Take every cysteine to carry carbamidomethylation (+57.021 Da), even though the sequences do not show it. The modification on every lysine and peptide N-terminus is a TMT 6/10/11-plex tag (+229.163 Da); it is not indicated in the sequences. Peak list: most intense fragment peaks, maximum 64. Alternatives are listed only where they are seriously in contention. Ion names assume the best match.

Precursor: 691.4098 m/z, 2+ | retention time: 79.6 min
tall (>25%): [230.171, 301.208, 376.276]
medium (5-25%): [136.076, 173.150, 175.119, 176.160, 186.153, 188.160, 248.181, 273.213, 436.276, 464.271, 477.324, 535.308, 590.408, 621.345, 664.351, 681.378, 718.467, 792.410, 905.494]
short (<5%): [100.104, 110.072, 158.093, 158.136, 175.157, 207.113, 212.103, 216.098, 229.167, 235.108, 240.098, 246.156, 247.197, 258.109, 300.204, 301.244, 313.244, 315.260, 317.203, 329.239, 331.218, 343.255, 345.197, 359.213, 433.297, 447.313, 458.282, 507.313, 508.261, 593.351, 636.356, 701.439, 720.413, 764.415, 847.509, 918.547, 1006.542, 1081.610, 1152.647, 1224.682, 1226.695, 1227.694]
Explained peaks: cleaved tag at 230.171 | b1 at 301.208 | y1 at 376.276 | b2 at 464.271 | a1 at 273.213 | y2 at 477.324 | b4 at 664.351 | b5 at 792.410 | b3 at 535.308 | a2 at 436.276 | y3 at 590.408 | b6 at 905.494 | imm(Y) at 136.076 | y4 at 718.467 | a4 at 636.356 | y6 at 918.547 | y4-NH3 at 701.439 | y5 at 847.509 | y7 at 1081.610 | a3 at 507.313 | a5 at 764.415 | internal YA-CO at 207.113 | internal YA at 235.108 | internal EQ-H2O at 240.098 | b7 at 1006.542 | internal EQ at 258.109
Call: AYAEQLTK
P(correct): 99%
Elemental formula: C57[13C]8H106N12[15N]2O18
Calculated monoisotopic mass: 1380.8019 Da
Intensity explained: 72%
Source protein: STI1 domain-containing protein (EMIHUDRAFT_431908, R1DLW2)
Residues: 146-153
Species: Emiliania huxleyi
Neutral mass: 1380.805 Da
Residues the ladder does not order: none

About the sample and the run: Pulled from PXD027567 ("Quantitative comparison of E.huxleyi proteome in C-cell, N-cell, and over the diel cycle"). This one is from Emiliania huxleyi. Digestion of the proteins employed trypsin. MS2 spectra: HCD, acquired on Q Exactive HF.